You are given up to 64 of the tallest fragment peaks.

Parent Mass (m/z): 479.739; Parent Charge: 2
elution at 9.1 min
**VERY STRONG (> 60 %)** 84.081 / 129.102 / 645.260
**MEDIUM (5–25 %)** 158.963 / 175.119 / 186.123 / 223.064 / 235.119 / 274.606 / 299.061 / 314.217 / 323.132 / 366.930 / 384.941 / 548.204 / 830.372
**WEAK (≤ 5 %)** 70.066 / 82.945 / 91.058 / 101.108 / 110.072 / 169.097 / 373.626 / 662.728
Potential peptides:
* KGKPHC[+45.9877]SR: 99%
Calculated mass: 957.4637 Da
Intensity explained: 61%
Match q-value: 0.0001
Taxon: Homo sapiens
Measured neutral mass: 957.463 Da
Residues the ladder does not order: H5-S7
Explained peaks: 84.08 is immonium K-NH3, 645.26 is y(5), 186.12 is b(2), 323.13 is y(5)²⁺, 830.37 is y(7), 274.61 is y(4)²⁺, 548.20 is y(4), 314.22 is b(3), 175.12 is y(1), 101.11 is a(1), 169.10 is b(2)-NH3, 110.07 is immonium H, 70.07 is immonium P

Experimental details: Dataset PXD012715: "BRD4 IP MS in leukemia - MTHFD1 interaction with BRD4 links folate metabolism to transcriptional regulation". The sample derives from Homo sapiens. Experimental condition: material: nuclear extract of leukemia cells; treatment: anti-BRD4 pull-down; extract: BRD4 immunopurification, on-bead digest. The digesting enzyme was trypsin. Fragmentation by HCD; spectra measured on Q Exactive.